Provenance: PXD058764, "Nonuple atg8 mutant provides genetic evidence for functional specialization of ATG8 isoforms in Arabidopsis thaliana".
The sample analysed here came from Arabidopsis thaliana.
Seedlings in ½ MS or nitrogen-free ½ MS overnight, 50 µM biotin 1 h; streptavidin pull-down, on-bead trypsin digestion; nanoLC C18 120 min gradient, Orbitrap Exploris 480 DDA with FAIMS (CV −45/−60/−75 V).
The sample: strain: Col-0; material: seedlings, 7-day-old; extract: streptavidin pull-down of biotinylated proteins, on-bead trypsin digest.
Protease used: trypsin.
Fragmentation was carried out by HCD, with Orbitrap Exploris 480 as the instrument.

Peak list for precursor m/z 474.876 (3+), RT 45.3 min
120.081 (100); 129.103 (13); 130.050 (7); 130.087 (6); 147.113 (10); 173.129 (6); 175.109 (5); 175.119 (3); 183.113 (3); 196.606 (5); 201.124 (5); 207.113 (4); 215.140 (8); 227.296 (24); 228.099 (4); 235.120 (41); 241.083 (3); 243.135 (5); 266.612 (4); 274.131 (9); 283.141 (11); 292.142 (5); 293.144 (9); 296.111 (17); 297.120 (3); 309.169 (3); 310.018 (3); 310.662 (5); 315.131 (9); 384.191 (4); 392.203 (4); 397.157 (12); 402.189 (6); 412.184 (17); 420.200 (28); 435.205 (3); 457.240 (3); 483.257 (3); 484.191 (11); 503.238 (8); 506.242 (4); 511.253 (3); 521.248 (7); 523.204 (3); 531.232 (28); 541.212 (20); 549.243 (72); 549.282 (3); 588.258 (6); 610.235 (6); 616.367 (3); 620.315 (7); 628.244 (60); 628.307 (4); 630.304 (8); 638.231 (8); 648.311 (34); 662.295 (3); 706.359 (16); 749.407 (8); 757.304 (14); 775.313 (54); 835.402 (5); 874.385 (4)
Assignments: 120.081 [immonium F], 549.243 [b5], 628.244 [y6], 775.313 [y7], 235.120 [b2], 648.311 [b6], 531.232 [b5-H2O], 420.200 [b4], 541.212 [y5], 296.111 [y2], 412.184 [internal PGQE], 757.304 [y7-H2O], 129.103 [y1-H2O], 397.157 [y3], 283.141 [internal PGQ], 484.191 [y4], 147.113 [y1], 315.131 [internal GQE], 274.131 [b3-H2O], 630.304 [b6-H2O], 620.315 [a6], 521.248 [a5], 130.087 [y1-NH3], 402.189 [b4-H2O], 610.235 [y6-H2O], 292.142 [b3], 874.385 [y8], 392.203 [a4], 266.612 [b5-NH3++], 523.204 [y5-H2O], 511.253 [internal PGQEV], 297.120 [internal GQE-H2O]
Match: HPGQEVFSGSTC(+45.99)K
Confidence: 99%
Could also be: none close
Modified residues: methylthio (MMTS) blocking on C12
Calculated mass: 1421.6068 Da
Intensity explained: 78%
Cleavages seen: 11 of 12